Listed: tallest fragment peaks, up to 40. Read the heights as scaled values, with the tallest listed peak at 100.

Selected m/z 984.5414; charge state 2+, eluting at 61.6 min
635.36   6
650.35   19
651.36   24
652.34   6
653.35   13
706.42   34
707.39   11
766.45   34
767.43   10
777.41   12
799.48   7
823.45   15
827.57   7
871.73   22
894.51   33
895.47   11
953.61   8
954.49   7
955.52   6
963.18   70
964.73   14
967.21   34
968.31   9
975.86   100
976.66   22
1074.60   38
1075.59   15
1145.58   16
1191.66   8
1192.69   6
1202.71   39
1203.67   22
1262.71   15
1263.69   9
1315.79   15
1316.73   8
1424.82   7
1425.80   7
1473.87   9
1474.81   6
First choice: LLHMSALGASPIAPSAYLR
Confidence: 0.90
Elemental formula: C89H146N24O24S | Matched intensity: 67% | Bonds covered: 8 of 18 | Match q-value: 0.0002 | From protein: NAD-dependent dehydratase (BAE27_09125, A0A1E7Z4M6) | Position in protein: 120-138 | Taxon: Acidithiobacillus caldus | Precursor neutral mass: 1967.068 Da | Order taken from the database: H3-M4, S5-A6, S10-I12, P14-R19
Assigned peaks:
635.36   6 "b6-H2O+"
650.35   19 "?"
651.36   24 "?"
652.34   6 "?"
653.35   13 "b6+"
706.42   34 "y6+"
707.39   11 "y6+ iso1"
766.45   34 "b7+"
767.43   10 "b7+ iso1"
777.41   12 "y7+"
799.48   7 "?"
823.45   15 "b8+"
827.57   7 "?"
871.73   22 "y17++"
894.51   33 "b9+"
895.47   11 "b9+ iso1"
953.61   8 "?"
954.49   7 "?"
955.52   6 "?"
963.18   70 "?"
964.73   14 "?"
967.21   34 "?"
968.31   9 "?"
975.86   100 "p-H2O++"
976.66   22 "?"
1074.60   38 "y10+"
1075.59   15 "y10+ iso1"
1145.58   16 "y11+"
1191.66   8 "b12+"
1192.69   6 "b12+ iso1"
1202.71   39 "y12+"
1203.67   22 "y12+ iso1"
1262.71   15 "b13+"
1263.69   9 "b13+ iso1"
1315.79   15 "y13+"
1316.73   8 "y13+ iso1"
1424.82   7 "?"
1425.80   7 "?"
1473.87   9 "y15+"
1474.81   6 "y15+ iso1"

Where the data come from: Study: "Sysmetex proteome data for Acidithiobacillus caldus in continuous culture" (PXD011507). The sample comes from Acidithiobacillus caldus. Acetone-precipitated proteins dissolved in urea/thiourea, reduced with DTT, alkylated with iodoacetamide, digested with LysC then trypsin, desalted on STAGE tips; nano-LC with a 180 min gradient, Orbitrap MS/MS, positive mode, data-dependent acquisition. Digestion was done with trypsin. Measured on LTQ Orbitrap Elite (CID). Low-resolution MS/MS; allow 0.5 m/z on fragment masses.